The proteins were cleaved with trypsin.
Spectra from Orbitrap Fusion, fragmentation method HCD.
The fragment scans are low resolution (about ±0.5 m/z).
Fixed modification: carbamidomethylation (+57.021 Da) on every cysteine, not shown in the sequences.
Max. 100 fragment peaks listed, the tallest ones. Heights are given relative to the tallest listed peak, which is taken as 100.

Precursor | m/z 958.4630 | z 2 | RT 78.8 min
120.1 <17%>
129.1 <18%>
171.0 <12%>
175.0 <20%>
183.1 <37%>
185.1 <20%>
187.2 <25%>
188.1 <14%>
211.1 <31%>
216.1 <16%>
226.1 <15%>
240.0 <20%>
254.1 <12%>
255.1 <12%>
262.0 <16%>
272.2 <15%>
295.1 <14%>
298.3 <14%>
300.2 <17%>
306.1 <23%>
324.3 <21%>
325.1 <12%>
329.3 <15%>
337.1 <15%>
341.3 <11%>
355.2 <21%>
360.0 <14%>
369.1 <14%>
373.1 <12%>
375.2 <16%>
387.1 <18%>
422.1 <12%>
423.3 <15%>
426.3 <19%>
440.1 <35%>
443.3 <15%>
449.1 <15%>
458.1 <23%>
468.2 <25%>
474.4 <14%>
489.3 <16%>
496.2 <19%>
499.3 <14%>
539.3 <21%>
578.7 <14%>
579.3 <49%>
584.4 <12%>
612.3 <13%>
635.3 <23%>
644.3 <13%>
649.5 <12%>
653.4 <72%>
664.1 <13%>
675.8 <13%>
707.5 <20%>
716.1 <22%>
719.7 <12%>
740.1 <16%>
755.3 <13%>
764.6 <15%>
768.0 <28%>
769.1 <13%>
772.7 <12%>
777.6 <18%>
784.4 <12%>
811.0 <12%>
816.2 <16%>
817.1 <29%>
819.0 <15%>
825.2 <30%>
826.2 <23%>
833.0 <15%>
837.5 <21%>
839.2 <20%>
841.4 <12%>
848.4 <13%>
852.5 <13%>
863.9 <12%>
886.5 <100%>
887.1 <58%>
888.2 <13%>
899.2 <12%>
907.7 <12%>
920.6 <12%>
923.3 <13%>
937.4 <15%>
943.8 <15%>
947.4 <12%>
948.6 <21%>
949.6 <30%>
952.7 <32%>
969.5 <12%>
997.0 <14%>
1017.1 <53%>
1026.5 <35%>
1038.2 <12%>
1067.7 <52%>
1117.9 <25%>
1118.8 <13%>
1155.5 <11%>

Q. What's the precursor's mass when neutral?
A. 1914.911 Da, which is the difference m/z − 1.00728 multiplied by 2.

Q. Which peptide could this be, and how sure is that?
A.
1) EGVSIAGFEGGQMPLHMR: very high

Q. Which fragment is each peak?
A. 653.4 -> y(5), 1026.5 -> y(9), 949.6 -> prec-H2O++, 468.2 -> b(5)-H2O, 187.2 -> b(2), 306.1 -> y(2), 635.3 -> y(5)-H2O, 716.1 -> y(13)++, 355.2 -> b(4)-H2O, 539.3 -> b(6)-H2O or y(4)-NH3, 175.0 -> y(1), 426.3 -> y(3)-NH3, 120.1 -> imm. F, 816.2 -> y(15)++, 443.3 -> y(3), 947.4 -> b(10), 784.4 -> y(6), 969.5 -> y(8), 373.1 -> b(4), 1155.5 -> y(10)

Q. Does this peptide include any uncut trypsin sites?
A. No.

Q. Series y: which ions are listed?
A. y1, y2, y3, y5, y6, y8, y9, y10, y13 and y15.

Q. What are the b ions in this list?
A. b2, b4 and b10.